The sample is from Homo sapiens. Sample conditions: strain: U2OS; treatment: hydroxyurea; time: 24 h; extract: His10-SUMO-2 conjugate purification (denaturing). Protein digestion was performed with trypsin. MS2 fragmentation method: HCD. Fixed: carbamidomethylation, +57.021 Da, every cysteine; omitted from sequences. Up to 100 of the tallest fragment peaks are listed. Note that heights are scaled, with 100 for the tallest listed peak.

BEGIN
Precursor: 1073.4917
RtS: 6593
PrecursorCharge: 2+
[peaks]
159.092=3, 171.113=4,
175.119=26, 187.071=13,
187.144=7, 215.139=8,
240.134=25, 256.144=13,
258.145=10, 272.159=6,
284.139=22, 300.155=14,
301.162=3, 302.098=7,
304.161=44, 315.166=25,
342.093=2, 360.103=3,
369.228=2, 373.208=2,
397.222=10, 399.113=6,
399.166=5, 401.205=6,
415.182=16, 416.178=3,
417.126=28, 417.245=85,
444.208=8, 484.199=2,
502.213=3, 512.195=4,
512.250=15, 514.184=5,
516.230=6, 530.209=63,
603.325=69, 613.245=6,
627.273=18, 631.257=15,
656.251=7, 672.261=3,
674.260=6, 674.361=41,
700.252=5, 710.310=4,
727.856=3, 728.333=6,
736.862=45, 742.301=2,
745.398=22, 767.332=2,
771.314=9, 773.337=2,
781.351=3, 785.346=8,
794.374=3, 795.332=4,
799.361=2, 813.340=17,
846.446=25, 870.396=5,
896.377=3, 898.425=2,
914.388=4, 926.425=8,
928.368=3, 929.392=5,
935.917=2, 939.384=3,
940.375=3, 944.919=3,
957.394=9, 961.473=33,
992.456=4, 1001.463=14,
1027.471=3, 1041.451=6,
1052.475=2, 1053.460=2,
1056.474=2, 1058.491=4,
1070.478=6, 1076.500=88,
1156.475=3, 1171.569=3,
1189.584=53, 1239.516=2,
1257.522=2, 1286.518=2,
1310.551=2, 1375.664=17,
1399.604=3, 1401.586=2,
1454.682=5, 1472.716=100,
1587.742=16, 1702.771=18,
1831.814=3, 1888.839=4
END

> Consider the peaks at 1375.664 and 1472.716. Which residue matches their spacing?
Observed difference: 97.052. Matching residue: proline (P). Residue mass: 97.053.

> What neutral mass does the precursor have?
2144.969 Da, obtained as 2 × (m/z − 1.00728).

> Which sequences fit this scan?
(+43.01)-TLGEDDPWLDDTAAWIER (0.99)

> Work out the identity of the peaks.
- 159.092: imm(W)
- 171.113: internal LG
- 175.119: y1
- 187.071: internal GE
- 240.134: b2-H2O
- 256.144: internal PW-CO
- 258.145: b2
- 284.139: internal PW
- 300.155: internal LGE
- 302.098: internal GED
- 304.161: y2
- 315.166: b3
- 342.093: internal EDD-H2O
- 360.103: internal EDD
- 397.222: internal PWL
- 399.166: internal DPW
- 415.182: internal LGED
- 417.126: internal GEDD
- 417.245: y3
- 444.208: b4
- 512.250: internal DPWL
- 603.325: y4
- 627.273: internal PWLDD
- 656.251: b6-H2O
- 674.260: b6
- 674.361: y5
- 727.856: y12-H2O++
- 736.862: y12++
- 745.398: y6
- 771.314: b7
- 794.374: y13++
- 846.446: y7
- 935.917: y16-H2O++
- 939.384: b8-H2O
- 944.919: y16++
- 957.394: b8
- 961.473: y8
- 992.456: y17-H2O++
- 1001.463: y17++
- 1052.475: b9-H2O
- 1058.491: y9-H2O
- 1070.478: b9
- 1076.500: y9
- 1171.569: y10-H2O
- 1189.584: y10
- 1375.664: y11
- 1401.586: b12
- 1472.716: y12
- 1587.742: y13
- 1702.771: y14
- 1831.814: y15
- 1888.839: y16